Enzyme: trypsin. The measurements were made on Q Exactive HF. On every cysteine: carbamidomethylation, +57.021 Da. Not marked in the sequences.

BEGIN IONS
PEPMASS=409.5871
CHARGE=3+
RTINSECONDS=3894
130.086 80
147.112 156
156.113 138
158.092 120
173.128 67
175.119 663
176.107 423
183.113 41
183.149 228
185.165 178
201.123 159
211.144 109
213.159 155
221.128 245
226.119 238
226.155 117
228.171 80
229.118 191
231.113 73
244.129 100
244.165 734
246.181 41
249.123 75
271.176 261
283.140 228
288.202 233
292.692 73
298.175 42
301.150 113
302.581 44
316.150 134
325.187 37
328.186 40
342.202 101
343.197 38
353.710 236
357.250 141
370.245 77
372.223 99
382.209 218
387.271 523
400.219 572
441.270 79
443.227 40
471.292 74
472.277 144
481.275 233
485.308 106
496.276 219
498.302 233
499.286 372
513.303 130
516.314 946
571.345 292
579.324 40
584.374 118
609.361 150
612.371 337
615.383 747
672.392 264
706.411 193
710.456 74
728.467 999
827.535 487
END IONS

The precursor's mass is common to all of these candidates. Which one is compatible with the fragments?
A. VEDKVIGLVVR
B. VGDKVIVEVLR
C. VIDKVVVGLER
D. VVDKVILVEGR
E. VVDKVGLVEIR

Which one? B, VGDKVIVEVLR. Matching b and y ions: 2 for A, 10 for B, 4 for C, 3 for D and 4 for E.

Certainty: 0.99
Labelled peaks: [(728.47, "y6"), (516.31, "y4"), (615.38, "y5"), (175.12, "y1"), (400.22, "b4"), (387.27, "y3"), (827.54, "y7"), (499.29, "b5"), (612.37, "b6"), (271.18, "y2-NH3"), (498.30, "y4-H2O"), (288.20, "y2"), (481.28, "b5-H2O"), (382.21, "b4-H2O"), (229.12, "internal-VE"), (185.17, "internal-VI-CO"), (201.12, "internal-VE-CO"), (213.16, "internal-VI"), (158.09, "y1-NH3"), (584.37, "a6"), (301.15, "internal-GDK"), (342.20, "internal-IVE"), (244.13, "a3"), (372.22, "a4"), (228.17, "internal-KV"), (441.27, "internal-VIVE"), (370.25, "y3-NH3"), (710.46, "y6-H2O"), (471.29, "a5"), (298.18, "b6-NH3 2+"), (328.19, "internal-VEV"), (343.20, "internal-DKV")]